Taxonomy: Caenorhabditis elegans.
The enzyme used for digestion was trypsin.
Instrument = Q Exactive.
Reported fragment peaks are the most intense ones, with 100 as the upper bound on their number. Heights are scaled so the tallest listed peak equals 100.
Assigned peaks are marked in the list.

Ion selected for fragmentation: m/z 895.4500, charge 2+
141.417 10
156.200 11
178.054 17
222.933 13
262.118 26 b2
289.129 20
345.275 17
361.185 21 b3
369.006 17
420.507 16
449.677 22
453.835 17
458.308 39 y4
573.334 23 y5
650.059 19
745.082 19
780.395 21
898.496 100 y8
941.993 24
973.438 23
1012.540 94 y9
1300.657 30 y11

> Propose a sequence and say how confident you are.
* FNVEC[+57.0215]KNPVEDGILR (prob. 99%)

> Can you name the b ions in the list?
b2 and b3.

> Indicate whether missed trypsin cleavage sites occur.
Cleavage did not occur after K6; the total is 1.

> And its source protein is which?
Large ribosomal subunit protein eL22 (rpl-22, P52819), residues 23 to 37.